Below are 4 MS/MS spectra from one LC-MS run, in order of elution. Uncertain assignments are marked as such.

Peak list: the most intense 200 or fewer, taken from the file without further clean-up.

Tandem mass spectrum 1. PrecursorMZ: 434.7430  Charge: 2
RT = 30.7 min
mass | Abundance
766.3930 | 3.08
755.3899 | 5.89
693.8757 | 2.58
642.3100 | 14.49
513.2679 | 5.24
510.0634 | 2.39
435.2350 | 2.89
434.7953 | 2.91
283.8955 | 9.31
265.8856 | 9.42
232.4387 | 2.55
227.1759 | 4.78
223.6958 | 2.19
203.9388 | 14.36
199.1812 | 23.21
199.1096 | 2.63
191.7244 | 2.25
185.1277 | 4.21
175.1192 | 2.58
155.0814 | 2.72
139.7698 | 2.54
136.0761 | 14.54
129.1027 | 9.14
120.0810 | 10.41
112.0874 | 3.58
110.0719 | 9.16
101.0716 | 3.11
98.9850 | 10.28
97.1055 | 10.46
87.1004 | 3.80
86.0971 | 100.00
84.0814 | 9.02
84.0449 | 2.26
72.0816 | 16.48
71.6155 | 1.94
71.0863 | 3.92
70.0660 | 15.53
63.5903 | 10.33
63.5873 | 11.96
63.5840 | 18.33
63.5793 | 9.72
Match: ILEAQER[Label:13C(6)15N(4)] (fair, 70%); alternatively other (speculative, 30%)
Ion assignments: 185.1277 y(1), 513.2679 y(4), 642.3100 y(5), 755.3899 y(6), 227.1759 b(2), 199.1812 a(2), 84.0449 imm. E-H2O, 86.0971 imm. L/I, 101.0716 imm. Q, 87.1004 imm. L/I M+1

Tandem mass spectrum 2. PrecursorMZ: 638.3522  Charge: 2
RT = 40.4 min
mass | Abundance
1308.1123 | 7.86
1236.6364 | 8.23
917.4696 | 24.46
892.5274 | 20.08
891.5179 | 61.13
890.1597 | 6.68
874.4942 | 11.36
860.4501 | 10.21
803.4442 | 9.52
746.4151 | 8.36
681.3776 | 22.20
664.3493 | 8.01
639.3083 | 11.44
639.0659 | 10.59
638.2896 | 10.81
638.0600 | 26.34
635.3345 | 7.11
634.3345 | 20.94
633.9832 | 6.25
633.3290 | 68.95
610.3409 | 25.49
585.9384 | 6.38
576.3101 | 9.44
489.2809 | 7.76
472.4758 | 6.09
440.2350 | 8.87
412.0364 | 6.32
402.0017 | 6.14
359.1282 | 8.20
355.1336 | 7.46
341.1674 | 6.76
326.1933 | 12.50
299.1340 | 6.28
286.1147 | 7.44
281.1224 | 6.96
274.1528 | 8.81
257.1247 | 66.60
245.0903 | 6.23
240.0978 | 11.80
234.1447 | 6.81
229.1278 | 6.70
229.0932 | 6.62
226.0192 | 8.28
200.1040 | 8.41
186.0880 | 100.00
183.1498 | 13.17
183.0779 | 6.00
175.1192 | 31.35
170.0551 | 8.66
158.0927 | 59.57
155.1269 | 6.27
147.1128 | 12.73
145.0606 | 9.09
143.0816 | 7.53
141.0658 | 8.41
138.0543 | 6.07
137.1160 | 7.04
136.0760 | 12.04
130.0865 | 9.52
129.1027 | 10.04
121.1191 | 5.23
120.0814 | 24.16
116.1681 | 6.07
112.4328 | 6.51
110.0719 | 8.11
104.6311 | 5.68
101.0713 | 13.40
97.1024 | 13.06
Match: NAAQPIAGLNNGK[Label:13C(6)15N(2)] (firm, 99%)
Modified residues: a heavy SILAC label on K13; Formula: C47[13C]6H90N16[15N]2O18; Calculated mass: 1274.6822 Da; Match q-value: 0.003; Order not shown by the fragments: N1-A2, P5-I6, G8-L9, N11-G12
Ion assignments: 155.1269 y(1), 326.1933 y(3), 440.2350 y(4), 610.3409 y(6), 681.3776 y(7), 891.5179 y(9), 186.0880 b(2), 257.1247 b(3), 137.1160 y(1)-H2O, 664.3493 y(7)-NH3, 874.4942 y(9)-NH3, 240.0978 b(3)-NH3, 158.0927 a(2), 229.1278 a(3), 143.0816 AA internal, 200.1040 AQ internal, 229.0932 NN internal, 286.1147 NNG internal, 101.0713 imm. Q, 892.5274 y(9) M+1

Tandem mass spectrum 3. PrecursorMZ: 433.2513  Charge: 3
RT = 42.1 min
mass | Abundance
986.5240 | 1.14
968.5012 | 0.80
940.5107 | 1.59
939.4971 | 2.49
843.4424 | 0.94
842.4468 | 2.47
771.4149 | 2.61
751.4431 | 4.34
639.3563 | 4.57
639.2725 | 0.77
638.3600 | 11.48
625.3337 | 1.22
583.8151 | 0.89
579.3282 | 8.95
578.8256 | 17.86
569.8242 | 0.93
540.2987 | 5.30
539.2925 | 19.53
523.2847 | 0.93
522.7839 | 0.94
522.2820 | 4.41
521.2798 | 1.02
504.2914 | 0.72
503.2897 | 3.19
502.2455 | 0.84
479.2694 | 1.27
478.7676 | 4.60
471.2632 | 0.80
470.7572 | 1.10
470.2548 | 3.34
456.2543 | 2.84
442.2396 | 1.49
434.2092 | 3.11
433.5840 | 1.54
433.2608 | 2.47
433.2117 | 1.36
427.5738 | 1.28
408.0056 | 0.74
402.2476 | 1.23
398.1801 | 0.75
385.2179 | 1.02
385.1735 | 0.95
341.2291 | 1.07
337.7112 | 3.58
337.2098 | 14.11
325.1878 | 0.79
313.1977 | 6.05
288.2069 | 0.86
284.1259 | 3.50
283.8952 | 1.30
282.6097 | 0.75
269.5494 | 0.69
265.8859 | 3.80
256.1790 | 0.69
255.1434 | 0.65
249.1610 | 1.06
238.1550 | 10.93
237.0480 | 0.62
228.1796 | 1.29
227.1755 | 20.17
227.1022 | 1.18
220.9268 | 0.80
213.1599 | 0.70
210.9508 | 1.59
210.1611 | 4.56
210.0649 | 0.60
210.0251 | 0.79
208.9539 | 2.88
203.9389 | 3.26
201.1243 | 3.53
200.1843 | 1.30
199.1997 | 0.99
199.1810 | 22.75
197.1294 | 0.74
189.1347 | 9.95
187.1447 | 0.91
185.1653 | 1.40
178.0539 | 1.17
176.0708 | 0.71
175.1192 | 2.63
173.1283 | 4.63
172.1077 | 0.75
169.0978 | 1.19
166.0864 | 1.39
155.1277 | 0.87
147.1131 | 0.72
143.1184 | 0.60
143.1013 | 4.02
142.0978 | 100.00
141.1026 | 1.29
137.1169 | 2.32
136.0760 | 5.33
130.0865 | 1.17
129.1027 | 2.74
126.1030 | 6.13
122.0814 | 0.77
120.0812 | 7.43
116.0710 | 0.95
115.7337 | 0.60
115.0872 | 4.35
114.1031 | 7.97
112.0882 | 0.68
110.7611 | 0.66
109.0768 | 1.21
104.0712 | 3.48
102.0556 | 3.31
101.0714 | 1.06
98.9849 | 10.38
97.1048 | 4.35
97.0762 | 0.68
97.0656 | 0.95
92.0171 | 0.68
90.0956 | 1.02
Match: no peptide assigned

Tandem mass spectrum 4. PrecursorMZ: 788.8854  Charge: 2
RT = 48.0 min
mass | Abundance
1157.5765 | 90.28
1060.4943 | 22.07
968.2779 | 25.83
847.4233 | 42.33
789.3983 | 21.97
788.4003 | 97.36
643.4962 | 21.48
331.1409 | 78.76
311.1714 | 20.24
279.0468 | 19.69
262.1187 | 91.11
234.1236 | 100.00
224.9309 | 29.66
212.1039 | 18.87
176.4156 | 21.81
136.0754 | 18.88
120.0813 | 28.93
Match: NFSAPNVSSSSNSLR[Label:13C(6)15N(4)] (tentative, 60%); alternatively other (tentative, 40%)
Ion assignments: 847.4233 y(8), 1157.5765 y(11), 262.1187 b(2), 331.1409 b(3)-H2O, 234.1236 a(2), 212.1039 PN internal, 311.1714 PNV internal, 120.0813 imm. F

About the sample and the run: Cleavage enzyme: trypsin. Acquired on Q Exactive Plus with HCD.